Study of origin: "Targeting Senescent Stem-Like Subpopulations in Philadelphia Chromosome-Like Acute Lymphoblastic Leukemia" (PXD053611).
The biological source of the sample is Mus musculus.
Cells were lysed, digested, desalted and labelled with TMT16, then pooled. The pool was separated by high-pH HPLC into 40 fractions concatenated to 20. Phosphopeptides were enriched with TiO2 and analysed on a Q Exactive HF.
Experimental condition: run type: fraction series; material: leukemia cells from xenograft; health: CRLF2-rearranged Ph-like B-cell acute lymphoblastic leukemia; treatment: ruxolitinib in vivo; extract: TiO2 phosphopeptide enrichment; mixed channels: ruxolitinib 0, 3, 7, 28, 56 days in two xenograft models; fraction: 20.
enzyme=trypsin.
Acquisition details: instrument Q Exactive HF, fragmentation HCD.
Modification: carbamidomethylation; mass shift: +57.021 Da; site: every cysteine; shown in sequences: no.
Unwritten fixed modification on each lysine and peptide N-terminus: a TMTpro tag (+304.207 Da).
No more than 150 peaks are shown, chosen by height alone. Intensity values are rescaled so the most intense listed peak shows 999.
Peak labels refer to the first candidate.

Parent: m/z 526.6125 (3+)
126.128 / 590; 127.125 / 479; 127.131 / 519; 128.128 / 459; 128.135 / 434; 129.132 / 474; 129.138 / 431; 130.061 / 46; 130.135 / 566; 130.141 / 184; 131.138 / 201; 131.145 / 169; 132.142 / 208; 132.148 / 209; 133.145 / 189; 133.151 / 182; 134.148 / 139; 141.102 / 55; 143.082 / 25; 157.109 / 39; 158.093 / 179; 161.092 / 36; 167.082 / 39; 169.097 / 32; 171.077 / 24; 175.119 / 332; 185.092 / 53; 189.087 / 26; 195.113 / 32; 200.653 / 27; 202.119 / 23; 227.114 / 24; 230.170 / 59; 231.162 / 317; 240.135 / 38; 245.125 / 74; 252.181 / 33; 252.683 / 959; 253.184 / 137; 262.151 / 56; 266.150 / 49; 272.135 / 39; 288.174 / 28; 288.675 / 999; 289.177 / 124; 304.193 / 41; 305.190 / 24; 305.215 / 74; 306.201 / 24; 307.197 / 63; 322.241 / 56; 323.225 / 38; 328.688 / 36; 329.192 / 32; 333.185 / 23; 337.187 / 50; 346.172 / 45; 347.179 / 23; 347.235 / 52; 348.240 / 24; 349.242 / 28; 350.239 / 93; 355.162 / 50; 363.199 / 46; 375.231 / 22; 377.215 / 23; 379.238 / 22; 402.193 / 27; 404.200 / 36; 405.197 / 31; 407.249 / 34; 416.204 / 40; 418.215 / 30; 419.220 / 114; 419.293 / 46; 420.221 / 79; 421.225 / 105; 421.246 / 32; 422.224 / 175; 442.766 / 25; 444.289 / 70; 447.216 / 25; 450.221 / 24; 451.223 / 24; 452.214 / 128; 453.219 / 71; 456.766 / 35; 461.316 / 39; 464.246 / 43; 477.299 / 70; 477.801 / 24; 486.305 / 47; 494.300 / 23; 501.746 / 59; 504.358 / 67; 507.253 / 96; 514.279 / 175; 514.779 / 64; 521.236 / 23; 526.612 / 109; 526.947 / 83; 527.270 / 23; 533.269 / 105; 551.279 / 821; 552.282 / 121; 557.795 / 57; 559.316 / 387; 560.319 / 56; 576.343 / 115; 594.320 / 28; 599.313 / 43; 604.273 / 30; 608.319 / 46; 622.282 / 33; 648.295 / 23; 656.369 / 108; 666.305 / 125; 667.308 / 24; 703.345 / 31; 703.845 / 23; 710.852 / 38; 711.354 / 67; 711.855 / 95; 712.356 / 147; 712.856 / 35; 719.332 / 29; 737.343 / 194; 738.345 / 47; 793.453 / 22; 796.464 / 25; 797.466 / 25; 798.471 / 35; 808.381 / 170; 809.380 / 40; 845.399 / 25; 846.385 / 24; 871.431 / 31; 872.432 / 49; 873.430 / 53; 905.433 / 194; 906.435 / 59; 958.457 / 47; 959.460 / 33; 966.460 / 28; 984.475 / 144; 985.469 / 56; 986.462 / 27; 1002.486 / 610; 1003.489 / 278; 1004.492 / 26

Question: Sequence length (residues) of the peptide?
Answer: Residues: 12.

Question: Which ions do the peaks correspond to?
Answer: 175.119 y1, 262.151 y2, 363.199 y3, 464.246 y4, 551.279 y5, 666.305 y6, 737.343 y7, 808.381 y8, 905.433 y9, 1002.486 y10, 501.746 y10^2, 461.316 b1, 231.162 b1^2, 576.343 b2, 288.675 b2^2, 421.246 b5^2, 456.766 b6^2, 514.279 b7^2, 557.795 b8^2, 608.319 b9^2, 157.109 y1-H2O, 158.093 y1-NH3, 245.125 y2-NH3, 346.172 y3-NH3, 447.216 y4-NH3, 533.269 y5-H2O, 648.295 y6-H2O, 719.332 y7-H2O, 984.475 y10-H2O, 559.316 b2-NH3, 656.369 b3-NH3, 328.688 b3-NH3^2, 377.215 b4-NH3^2, 599.313 b9-H2O^2, 526.612 precursor^3, 141.102 int(PA-CO), 143.082 int(AA), 161.092 int(ST-CO), 169.097 int(PA), 171.077 int(ST-H2O), 189.087 int(ST), 195.113 int(PP), 240.135 int(PAA), 266.150 int(PPA), 337.187 int(PPAA), 355.162 int(PAAD), 452.214 int(PPAAD), 305.215 whole tag, 126.128 reporter, 127.125 reporter, 127.131 reporter, 128.128 reporter, 128.135 reporter, 129.132 reporter, 129.138 reporter, 130.135 reporter, 130.141 reporter, 131.138 reporter, 131.145 reporter, 132.142 reporter, 132.148 reporter, 133.145 reporter, 133.151 reporter, 134.148 reporter, 289.177 b2^2+i, 347.179 y3-NH3+i, 453.219 int(PPAAD)+i, 514.779 b7^2+i, 526.947 precursor^3+i, 552.282 y5+i, 560.319 b2-NH3+i, 667.308 y6+i, 738.345 y7+i, 809.380 y8+i, 906.435 y9+i, 985.469 y10-H2O+i, 1003.489 y10+i, 1004.492 y10+2i

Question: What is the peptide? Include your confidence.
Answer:
1. RDPPAADSTTSR | near certain